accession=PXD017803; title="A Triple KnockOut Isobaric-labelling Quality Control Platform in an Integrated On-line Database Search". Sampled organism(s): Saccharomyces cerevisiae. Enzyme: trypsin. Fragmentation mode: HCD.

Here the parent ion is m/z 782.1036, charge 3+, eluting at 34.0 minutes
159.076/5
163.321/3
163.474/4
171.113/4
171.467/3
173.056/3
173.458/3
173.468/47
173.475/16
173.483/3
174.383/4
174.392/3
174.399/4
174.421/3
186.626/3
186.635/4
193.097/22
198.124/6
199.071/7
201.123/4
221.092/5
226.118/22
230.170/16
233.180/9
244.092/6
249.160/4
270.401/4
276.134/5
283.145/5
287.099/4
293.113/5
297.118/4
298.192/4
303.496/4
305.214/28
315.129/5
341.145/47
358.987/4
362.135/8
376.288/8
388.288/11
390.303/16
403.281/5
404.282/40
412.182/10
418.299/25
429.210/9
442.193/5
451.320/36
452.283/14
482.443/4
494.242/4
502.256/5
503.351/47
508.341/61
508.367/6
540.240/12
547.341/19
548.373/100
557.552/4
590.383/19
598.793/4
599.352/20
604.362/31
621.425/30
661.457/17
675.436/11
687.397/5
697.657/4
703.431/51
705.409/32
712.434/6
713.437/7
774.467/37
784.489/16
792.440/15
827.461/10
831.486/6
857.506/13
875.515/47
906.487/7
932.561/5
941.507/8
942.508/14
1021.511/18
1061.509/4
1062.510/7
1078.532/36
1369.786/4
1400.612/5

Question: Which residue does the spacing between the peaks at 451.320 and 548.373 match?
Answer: It works out to 97.053, which fits proline (P) (residue mass 97.053).

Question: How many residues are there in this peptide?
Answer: A total of 16 residues.

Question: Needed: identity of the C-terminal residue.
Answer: The residue is lysine (K).

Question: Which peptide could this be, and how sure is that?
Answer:
1) [iTRAQ8plex]-VVSDSNDGYESLILPK[iTRAQ8plex]: secure, 99%

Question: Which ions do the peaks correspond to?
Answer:
y2+ 548.37
b2+ 503.35
b1+ 404.28
y1+ 451.32
b8+ 1078.53
b4+ 705.41
tag ion 305.21
b3+ 590.38
b7+ 1021.51
y3+ 661.46
b5+ 792.44
a1+ 376.29
b6+ 906.49
b4-H2O+ 687.40
b8-NH3+ 1061.51
internal-NDG 287.10

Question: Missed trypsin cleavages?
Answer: There are none.

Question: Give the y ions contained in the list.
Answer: y1, y2 and y3.

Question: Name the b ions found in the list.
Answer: b1, b2, b3, b4, b5, b6, b7 and b8.